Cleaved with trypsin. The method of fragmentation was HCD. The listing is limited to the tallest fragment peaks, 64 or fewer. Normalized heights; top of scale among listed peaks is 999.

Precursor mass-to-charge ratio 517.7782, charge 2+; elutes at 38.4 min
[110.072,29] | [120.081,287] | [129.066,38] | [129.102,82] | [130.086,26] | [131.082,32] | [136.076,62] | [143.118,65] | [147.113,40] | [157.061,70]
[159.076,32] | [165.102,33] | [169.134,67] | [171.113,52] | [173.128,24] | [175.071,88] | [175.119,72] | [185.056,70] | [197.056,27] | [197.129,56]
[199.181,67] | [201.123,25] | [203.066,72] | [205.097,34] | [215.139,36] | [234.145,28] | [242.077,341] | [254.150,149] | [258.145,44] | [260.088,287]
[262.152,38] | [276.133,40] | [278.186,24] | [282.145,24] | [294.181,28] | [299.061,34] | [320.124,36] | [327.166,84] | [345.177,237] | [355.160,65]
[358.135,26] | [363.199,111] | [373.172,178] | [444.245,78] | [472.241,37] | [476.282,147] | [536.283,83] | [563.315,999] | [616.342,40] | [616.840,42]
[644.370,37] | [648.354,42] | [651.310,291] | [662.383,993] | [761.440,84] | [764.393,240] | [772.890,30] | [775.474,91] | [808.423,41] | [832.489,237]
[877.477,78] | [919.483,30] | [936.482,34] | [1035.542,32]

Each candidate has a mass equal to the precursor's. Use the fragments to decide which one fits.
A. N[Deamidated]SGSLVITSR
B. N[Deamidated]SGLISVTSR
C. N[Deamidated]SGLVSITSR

Best fit: C

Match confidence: very strong, 99%
Fragment matches: 143.118 (int(GL-CO)), 171.113 (int(GL)), 173.128 (int(SI-CO)), 175.071 (a2), 175.119 (y1), 185.056 (b2-H2O), 197.129 (int(IT-H2O)), 201.123 (int(SI)), 203.066 (b2), 215.139 (int(IT)), 242.077 (b3-H2O), 258.145 (int(SGL)), 260.088 (b3), 262.152 (y2), 345.177 (a4), 355.160 (b4-H2O), 363.199 (y3), 373.172 (b4), 444.245 (a5), 472.241 (b5), 476.282 (y4), 563.315 (y5), 644.370 (y6-H2O), 662.383 (y6), 775.474 (y7), 832.489 (y8)